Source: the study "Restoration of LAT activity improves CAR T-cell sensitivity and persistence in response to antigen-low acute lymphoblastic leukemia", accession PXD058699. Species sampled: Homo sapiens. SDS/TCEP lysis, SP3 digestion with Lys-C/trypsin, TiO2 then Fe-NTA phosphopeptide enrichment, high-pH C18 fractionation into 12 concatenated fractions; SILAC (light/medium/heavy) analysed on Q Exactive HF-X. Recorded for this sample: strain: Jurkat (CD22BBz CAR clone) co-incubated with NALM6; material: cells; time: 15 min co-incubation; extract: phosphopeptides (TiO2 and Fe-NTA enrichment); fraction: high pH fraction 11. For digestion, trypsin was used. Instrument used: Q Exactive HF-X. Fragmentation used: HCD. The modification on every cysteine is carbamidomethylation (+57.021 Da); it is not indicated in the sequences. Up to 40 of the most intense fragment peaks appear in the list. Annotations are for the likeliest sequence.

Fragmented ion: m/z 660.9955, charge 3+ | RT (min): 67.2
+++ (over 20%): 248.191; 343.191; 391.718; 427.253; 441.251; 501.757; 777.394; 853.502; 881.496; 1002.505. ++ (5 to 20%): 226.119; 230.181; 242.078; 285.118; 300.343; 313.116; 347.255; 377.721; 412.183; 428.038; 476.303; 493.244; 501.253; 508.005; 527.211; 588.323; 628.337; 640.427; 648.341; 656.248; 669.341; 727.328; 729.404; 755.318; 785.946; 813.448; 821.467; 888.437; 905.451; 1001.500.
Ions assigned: 248.191 = y2 | 347.255 = y3 | 476.303 = y4 | 777.394 = y7 | 905.451 = y8 | 1002.505 = y9 | 501.757 = y9^2+ | 648.341 = y12^2+ | 729.404 = y13^2+ | 785.946 = y14^2+ | 821.467 = y15^2+ | 230.181 = y2-H2O | 493.244 = y9-NH3^2+ | 242.078 = b3-H3PO4 | 313.116 = b4-H3PO4 | 588.323 = b6-H3PO4 | 343.191 = b7-H3PO4^2+ | 391.718 = b8-H3PO4^2+ | 881.496 = b9-H3PO4 | 441.251 = b9-H3PO4^2+ | 628.337 = precursor-H3PO4^3+ | 226.119 = int. PQ | 412.183 = int. PQGE | 527.211 = int. PQGED
Best candidate: GS[Phospho]DALR[Label:13C(6)]PPVPQGEDEVPK[Label:2H(4)] [very strong]
Chemical formula: C75[13C]6H128[2H]4N23O32P
Theoretical neutral mass: 1979.9599 Da
Mass error: +2.4 ppm
Matched intensity: 74%
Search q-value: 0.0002
Source protein: EH domain-binding protein 1-like protein 1 (EHBP1L1, Q8N3D4)
Precursor neutral mass: 1979.965 Da